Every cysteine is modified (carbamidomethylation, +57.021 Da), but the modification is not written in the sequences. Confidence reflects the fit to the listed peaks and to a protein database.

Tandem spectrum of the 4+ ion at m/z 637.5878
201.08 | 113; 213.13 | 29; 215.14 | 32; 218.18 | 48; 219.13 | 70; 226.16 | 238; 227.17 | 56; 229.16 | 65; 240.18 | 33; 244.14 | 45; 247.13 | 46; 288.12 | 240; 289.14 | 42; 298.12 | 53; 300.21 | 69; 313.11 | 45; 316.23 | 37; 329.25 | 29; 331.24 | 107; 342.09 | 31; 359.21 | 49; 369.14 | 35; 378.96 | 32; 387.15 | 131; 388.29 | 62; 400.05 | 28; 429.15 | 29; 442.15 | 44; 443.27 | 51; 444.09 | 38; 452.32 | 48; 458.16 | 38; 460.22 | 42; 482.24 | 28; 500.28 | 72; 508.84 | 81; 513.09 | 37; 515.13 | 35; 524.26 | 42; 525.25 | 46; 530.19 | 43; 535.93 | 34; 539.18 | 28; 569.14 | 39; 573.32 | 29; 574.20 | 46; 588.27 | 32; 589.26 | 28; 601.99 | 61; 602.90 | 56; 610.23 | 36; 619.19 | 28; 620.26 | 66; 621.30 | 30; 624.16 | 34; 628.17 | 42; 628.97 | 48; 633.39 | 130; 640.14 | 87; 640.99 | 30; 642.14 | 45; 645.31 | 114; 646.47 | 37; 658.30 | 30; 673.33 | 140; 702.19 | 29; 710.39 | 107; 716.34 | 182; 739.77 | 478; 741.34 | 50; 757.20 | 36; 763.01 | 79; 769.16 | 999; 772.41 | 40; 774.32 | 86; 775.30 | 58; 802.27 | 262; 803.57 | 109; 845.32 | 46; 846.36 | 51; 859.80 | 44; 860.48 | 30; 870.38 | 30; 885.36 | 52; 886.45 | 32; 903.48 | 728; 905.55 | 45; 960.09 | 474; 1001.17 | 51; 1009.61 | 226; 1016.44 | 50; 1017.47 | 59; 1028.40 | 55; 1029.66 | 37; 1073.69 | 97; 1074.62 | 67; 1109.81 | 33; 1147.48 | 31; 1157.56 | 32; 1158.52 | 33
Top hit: GSVSAEVISLKAEEMIEEGKELAK (0.99)
Mass error: +2.8 ppm | Share of listed intensity explained: 46% | Cleavages seen: 11 of 23 | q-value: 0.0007 | From protein: Transaldolase (tal, P19669) | Location: 53-76 | Order not fixed by the main ion series: G1-V3, S4-A5, I8-M15, E21-L22, A23-K24
Labelled peaks: y21^3+ 769.16 | y8 903.48 | y20^3+ or b21^3+ 739.77 | b3-H2O 226.16 | y19^3+ 716.34 | y18^3+ 673.33 | parent-H2O^4+ 633.39 | y6 645.31 | y2-NH3 201.08 | y19-H2O^3+ or y19-NH3^3+ 710.39 | y3 or b4 331.24 | y19^2+ 1073.69 | y17^3+ 640.14 | y7 774.32 | y9^2+ 508.84 | y2 218.18 | b3 244.14 | y4 460.22 | y6 M+1 646.47 | y5 588.27

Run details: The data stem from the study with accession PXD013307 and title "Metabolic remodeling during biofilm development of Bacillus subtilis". Sampled organism(s): Bacillus subtilis subsp. subtilis NCIB 3610 = ATCC 6051 = DSM 10. Conditions of this sample: strain: NCIB 3610; material: pellicle biofilm cells; time: 32 h. Digestion protease: trypsin. The fragmentation method was HCD. MS2 resolution: low (0.5 m/z tolerance).